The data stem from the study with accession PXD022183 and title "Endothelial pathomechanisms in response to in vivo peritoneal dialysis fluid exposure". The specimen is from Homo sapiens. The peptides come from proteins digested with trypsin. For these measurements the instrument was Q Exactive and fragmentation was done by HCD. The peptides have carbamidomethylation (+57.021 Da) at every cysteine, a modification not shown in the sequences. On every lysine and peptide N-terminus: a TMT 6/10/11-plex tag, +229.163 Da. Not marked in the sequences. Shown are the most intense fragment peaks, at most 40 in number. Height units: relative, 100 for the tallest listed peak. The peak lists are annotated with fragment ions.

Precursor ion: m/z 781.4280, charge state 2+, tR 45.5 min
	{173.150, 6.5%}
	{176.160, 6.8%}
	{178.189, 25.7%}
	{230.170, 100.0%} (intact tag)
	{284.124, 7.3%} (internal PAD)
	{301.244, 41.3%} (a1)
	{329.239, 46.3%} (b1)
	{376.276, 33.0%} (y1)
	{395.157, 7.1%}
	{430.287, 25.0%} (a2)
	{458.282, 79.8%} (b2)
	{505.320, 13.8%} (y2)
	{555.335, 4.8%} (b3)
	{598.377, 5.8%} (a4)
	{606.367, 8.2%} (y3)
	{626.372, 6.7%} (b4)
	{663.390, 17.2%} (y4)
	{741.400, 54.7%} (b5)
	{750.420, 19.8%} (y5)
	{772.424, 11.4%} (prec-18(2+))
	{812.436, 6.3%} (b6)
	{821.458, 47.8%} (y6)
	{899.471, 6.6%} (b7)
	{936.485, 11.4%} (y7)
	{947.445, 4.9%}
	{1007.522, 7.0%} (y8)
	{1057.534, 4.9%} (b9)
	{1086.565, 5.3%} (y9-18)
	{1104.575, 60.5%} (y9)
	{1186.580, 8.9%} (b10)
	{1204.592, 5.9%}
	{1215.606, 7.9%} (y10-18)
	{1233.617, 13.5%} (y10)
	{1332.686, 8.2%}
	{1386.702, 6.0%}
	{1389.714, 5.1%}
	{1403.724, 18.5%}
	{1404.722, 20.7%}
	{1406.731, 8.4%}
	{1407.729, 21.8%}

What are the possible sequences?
{"VEPADASGTEK": "confident"}

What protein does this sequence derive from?
4-trimethylaminobutyraldehyde dehydrogenase (ALDH9A1, P49189), residues 20 to 30.

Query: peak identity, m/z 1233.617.
Assignment for m/z 1233.617: y10, i.e. the last 10 residues (EPADASGTEK), charge 1+.